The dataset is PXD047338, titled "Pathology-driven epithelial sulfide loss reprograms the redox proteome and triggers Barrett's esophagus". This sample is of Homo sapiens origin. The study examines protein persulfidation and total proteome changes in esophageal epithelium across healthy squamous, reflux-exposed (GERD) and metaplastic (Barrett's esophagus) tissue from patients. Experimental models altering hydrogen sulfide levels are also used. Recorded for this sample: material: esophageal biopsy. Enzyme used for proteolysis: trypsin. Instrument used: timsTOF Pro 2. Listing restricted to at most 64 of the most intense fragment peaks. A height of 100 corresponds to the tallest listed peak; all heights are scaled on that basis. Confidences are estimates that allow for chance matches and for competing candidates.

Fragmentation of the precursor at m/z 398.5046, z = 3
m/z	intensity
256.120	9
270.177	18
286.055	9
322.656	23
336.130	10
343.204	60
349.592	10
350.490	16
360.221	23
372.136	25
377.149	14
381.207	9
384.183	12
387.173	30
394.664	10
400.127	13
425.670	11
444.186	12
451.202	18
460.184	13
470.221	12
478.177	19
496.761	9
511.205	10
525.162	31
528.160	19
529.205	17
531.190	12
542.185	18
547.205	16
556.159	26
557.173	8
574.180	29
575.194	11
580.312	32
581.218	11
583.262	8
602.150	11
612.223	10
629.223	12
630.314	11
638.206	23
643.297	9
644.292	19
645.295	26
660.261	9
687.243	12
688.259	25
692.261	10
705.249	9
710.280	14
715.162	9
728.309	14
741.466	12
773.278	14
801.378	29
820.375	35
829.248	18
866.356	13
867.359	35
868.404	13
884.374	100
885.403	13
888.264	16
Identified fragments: -
Interpretation: no peptide assigned